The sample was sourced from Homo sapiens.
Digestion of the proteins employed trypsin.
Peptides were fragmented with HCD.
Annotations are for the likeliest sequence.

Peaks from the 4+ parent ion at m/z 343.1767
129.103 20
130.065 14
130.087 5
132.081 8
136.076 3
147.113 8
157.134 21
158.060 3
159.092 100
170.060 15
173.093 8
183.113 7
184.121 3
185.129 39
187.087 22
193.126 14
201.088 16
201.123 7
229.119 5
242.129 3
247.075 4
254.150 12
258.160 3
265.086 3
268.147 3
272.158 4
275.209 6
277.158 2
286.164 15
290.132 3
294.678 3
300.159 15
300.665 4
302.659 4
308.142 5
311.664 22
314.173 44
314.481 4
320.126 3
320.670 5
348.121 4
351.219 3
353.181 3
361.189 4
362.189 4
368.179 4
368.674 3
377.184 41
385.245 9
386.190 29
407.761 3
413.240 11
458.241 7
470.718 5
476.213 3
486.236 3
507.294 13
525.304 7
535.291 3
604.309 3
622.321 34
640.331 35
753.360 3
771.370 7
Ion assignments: 147.113 is y1+, 275.209 is y2+, 525.304 is y4+, 640.331 is y5+, 320.670 is y5++, 771.370 is y6+, 386.190 is y6++, 185.129 is b2+, 314.173 is b3+, 413.240 is b4+, 129.103 is y1-H2O+, 130.087 is y1-NH3+, 507.294 is y4-H2O+, 254.150 is y4-H2O++, 622.321 is y5-H2O+, 311.664 is y5-H2O++, 753.360 is y6-H2O+, 377.184 is y6-H2O++, 470.718 is y7-NH3++, 157.134 is a2+, 385.245 is a4+, 173.093 is int AE-CO, 201.088 is int AE, 201.123 is int EV-CO, 229.119 is int EV, 247.075 is int MD, 486.236 is int AEVW, 136.076 is imm. Y, 159.092 is imm. W
Interpretation: LAEVWMDSYKK [firm]
Modifications: none
Calculated monoisotopic mass: 1368.6748 Da
Precursor error: +2.1 ppm
Explained intensity: 72%
Source protein: Polypeptide N-acetylgalactosaminyltransferase 6 (GALNT6, Q8NCL4)
Residues: 431-441
Organism: Homo sapiens
Order not fixed by the main ion series: L1-A2, S8-Y9